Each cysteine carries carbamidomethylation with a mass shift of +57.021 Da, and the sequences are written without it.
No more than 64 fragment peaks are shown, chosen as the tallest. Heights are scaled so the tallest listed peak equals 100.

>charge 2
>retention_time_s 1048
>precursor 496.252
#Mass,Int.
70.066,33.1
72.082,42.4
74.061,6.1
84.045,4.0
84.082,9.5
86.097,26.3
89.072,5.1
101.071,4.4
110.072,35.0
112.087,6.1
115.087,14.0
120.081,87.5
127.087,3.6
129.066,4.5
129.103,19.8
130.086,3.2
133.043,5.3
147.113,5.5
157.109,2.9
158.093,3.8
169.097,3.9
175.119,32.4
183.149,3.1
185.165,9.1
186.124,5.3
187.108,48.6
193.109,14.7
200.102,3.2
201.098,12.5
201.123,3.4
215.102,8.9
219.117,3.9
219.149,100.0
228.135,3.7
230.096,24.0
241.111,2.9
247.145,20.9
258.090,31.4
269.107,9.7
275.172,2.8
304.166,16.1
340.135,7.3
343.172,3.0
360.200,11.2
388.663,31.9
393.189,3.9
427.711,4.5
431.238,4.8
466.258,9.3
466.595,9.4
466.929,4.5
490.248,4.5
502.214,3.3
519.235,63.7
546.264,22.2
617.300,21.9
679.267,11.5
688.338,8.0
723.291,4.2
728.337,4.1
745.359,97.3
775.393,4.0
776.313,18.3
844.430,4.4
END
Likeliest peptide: FVGAAGEANR - 0.99
Molecular formula: C42H66N14O14 | Theoretical neutral mass: 990.4883 Da | Explained intensity: 48% | Organism: Frankia alni | Observed mass: 990.489 Da | Order taken from the database: G6-E7, A8-N9
Ion assignments: {"72.08": "immonium V", "84.05": "immonium E-H2O", "101.07": "int. GA-CO", "112.09": "immonium R-NH3", "120.08": "immonium F", "129.07": "int. GA", "157.11": "y1-H2O", "158.09": "y1-NH3", "175.12": "y1", "200.10": "int. GAA", "219.15": "a2", "228.14": "int. VGA", "247.15": "b2", "304.17": "b3", "343.17": "y3-NH3", "360.20": "y3", "546.26": "y5", "617.30": "y6", "688.34": "y7", "728.34": "y8-NH3", "745.36": "y8", "844.43": "y9"}

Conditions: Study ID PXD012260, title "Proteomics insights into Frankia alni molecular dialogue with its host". Origin (species): Frankia alni ACN14a. Digest: trypsin. The data come from Q Exactive.